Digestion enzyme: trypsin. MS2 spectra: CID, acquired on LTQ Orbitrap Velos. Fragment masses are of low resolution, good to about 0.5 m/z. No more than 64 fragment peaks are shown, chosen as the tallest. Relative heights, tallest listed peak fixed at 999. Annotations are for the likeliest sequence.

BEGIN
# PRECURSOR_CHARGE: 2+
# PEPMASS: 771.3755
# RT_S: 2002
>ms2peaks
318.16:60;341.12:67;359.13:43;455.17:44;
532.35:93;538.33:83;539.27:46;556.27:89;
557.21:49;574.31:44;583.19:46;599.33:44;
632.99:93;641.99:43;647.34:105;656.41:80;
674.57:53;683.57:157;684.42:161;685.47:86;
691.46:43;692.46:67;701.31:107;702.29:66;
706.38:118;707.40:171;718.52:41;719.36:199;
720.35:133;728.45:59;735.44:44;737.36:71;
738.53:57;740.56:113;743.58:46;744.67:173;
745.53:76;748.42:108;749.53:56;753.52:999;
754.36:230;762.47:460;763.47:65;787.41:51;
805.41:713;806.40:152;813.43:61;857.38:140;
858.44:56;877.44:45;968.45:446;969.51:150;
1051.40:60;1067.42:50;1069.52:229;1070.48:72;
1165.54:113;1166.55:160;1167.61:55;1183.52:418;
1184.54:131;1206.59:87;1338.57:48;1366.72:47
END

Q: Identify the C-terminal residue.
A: K = lysine.

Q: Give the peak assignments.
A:
y3	318.16
b4-H2O	341.12
b4	359.13
b5-H2O	455.17
y5	532.35
b6-H2O	556.27
b6	574.31
y12-H2O^2	632.99
y12^2	641.99
y6	647.34
y13-H2O^2	683.57
y13^2	692.46
b7-H2O	719.36
b7	737.36
y7	748.42
y7 isotope	749.53
prec-H2O^2	762.47
y8-H2O	787.41
y8	805.41
y8 isotope	806.40
b9-H2O	877.44
y9	968.45
y9 isotope	969.51
y10	1069.52
y10 isotope	1070.48
y11-H2O	1165.54
y11-NH3	1166.55
y11-NH3 isotope	1167.61
y11	1183.52
y11 isotope	1184.54
b12-H2O	1206.59
b13	1338.57
y13-NH3	1366.72

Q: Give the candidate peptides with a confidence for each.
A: GTTVNTYGTDTINGK [very high]

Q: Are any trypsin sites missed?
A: None were missed.

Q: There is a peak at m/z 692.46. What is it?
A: The ion observed at m/z 692.46 is y13^2. It represents the last 13 residues (TVNTYGTDTINGK), charge 2+.

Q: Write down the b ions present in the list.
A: b4, b6, b7 and b13.

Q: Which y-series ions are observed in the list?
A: y3, y5, y6, y7, y8, y9, y10, y11, y12 and y13.